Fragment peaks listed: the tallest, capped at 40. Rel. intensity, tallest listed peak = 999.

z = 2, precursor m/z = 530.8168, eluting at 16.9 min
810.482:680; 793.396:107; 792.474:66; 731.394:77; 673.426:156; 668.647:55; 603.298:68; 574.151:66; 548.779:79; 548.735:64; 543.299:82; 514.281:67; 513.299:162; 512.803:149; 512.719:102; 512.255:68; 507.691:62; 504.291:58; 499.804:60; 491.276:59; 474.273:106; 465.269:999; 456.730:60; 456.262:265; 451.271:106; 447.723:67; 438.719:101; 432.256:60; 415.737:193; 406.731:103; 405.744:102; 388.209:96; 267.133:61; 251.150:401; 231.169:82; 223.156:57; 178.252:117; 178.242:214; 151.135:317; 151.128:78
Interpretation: IHHSGAKVVL (prob. 99%)
Precursor mass error: +0.1 ppm; Explained intensity: 59%; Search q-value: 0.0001; Protein's organism: Homo sapiens; Neutral mass: 1059.619 Da; Order not fixed by the main ion series: S4-A6
Annotated peaks:
* 223.156 = a2
* 231.169 = y2
* 251.150 = b2
* 388.209 = b3
* 405.744 = y8 2+
* 406.731 = b8-H2O 2+
* 415.737 = b8 2+
* 456.262 = b9-H2O 2+
* 465.269 = b9 2+
* 474.273 = y9 2+
* 603.298 = b6
* 673.426 = y7
* 731.394 = b7
* 792.474 = y8-H2O
* 810.482 = y8

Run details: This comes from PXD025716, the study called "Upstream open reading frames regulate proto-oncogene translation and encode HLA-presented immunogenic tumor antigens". The sample was taken from Homo sapiens. Sample details: material: CD34-enriched hematopoietic progenitor cells from mobilized blood; clinical group: benign (no hematological malignancy); extract: HLA class I peptides (W6/32 immunoaffinity); method: nano-LC-MS/MS, Orbitrap Fusion Lumos, CID, positive. The peptides went into the measurement without being digested by a protease. Fragmentation mode: CID.